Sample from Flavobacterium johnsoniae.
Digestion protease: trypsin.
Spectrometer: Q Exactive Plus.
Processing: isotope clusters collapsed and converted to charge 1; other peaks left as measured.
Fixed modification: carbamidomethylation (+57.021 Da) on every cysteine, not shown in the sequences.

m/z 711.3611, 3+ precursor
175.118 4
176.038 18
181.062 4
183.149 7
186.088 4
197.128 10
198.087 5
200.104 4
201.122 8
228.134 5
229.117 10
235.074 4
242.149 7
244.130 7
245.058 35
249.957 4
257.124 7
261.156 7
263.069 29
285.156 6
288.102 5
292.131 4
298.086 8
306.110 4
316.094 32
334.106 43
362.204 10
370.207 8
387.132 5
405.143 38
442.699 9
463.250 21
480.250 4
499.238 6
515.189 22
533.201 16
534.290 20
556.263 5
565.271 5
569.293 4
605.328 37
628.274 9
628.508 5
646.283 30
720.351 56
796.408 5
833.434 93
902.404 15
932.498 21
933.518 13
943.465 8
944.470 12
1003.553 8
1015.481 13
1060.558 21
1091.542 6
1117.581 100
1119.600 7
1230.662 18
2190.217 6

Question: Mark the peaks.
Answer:
m/z 1117.581: y12
m/z 833.434: y8
m/z 720.351: y7
m/z 334.106: b3
m/z 405.143: b4
m/z 605.328: y6
m/z 245.058: b2-H2O
m/z 316.094: b3-H2O
m/z 646.283: b6
m/z 263.069: b2
m/z 515.189: b5-H2O
m/z 1060.558: y11
m/z 463.250: y4
m/z 932.498: y9
m/z 534.290: y5
m/z 176.038: b1
m/z 1230.662: y13
m/z 533.201: b5
m/z 902.404: b8
m/z 1015.481: b9
m/z 229.117: int LD
m/z 362.204: y3
m/z 628.274: b6-H2O
m/z 1003.553: y10
m/z 201.122: int LD-CO
m/z 370.207: int QLQ
m/z 242.149: int QL
m/z 244.130: y2-NH3
m/z 261.156: y2
m/z 257.124: int QQ
m/z 285.156: int GGAV
m/z 228.134: int IGG
m/z 387.132: b4-H2O
m/z 200.104: int AQ
m/z 235.074: a2
m/z 186.088: int GGA
m/z 306.110: a3

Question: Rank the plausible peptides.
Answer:
#1 (+27.99)-M(+15.99)SAAQLQQIGGAVLDAATTNK 85%